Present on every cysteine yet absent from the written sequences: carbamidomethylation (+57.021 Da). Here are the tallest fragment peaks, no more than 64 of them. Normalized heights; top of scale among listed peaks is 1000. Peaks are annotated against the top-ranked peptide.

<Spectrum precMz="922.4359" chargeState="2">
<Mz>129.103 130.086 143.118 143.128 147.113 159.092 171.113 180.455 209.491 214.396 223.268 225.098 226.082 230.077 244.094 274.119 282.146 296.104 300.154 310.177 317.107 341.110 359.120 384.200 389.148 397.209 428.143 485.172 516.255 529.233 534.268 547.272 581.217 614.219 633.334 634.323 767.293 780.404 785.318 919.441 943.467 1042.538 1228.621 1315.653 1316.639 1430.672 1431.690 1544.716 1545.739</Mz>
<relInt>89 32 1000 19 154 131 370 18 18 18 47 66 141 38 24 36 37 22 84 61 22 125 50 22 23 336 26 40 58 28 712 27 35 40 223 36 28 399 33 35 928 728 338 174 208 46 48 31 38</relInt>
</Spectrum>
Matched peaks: y1 +K at 147.113 | y2 +Y at 310.177 | y3 +S at 397.209 | y4 +H at 534.268 | y5 +V at 633.334 | y6 +F at 780.404 | y7 +Y at 943.467 | y8 +V at 1042.538 | y9 +W at 1228.621 | y10 +S at 1315.653 | y11 +D at 1430.672 | y12 +N at 1544.716 | b2 +GI at 171.113 | b3 +E at 300.154 | b5 +ND at 529.233 | y1-H2O at 129.103 | y1-NH3 at 130.086 | y4-H2O at 516.255 | b3-H2O at 282.146 | b7-NH3 at 785.318 | a2 at 143.118 | internal-HS at 225.098 | internal-EN-H2O at 226.082 | internal-ND at 230.077 | internal-EN at 244.094 | internal-SW at 274.119 | internal-NDS at 317.107 | internal-END-H2O at 341.110 | internal-END at 359.120 | internal-FVH at 384.200 | internal-DSW at 389.148 | imm W at 159.092
Shortlist:
1) GIENDSWVYFVHSYK - 0.99
Chemical formula: C87H118N20O25
Precursor error: -0.2 ppm
Share of listed intensity explained: 90%
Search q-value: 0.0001
Protein's organism: Nitrososphaera viennensis
Order not fixed by the main ion series: G1-I2

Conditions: Sample from Nitrososphaera viennensis EN76. Sample conditions: strain: EN76; material: cells; treatment: copper limitation (TETA chelator); time: 13 days; extract: TRIzol protein extract. Digestion of the proteins employed trypsin. The mass spectrometer was Q Exactive Plus. Fragment m/z values are singly charged equivalents where a charge could be assigned, and as recorded otherwise.